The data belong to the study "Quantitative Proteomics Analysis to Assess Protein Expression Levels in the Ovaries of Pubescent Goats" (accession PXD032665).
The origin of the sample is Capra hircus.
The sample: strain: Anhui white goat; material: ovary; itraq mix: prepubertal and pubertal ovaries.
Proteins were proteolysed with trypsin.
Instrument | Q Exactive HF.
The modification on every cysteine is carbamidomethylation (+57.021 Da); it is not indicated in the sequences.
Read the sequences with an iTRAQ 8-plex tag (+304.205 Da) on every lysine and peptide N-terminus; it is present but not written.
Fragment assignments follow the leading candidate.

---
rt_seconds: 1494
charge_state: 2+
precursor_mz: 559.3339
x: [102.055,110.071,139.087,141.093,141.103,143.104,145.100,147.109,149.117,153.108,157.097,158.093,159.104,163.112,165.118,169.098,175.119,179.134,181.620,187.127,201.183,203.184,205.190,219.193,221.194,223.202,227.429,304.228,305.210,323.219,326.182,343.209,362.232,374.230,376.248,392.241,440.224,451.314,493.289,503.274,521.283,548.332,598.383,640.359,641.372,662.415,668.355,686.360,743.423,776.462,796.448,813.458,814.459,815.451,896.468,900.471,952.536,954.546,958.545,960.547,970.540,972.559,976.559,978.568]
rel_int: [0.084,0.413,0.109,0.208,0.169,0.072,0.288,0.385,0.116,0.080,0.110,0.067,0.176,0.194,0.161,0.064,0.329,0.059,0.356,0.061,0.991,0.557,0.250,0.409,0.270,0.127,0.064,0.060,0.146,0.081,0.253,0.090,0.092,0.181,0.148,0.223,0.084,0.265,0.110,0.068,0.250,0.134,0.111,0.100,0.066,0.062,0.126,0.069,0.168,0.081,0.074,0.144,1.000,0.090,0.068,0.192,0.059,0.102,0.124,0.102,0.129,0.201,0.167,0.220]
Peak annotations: 158.09 [y1-NH3+], 175.12 [y1+], 305.21 [intact tag], 326.18 [y3-NH3+], 343.21 [y3+], 376.25 [b1+], 440.22 [y4-NH3+], 548.33 [b3+], 641.37 [y6+]
Peptide candidates: {"ATAINPAR": 0.90}
Mods: only the fixed ones; Molecular formula: C41[13C]7H84N15[15N]O14; Theoretical neutral mass: 1116.6558 Da; Precursor error: -2.3 ppm; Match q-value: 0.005; Order not fixed by the main ion series: I4-N5, P6-A7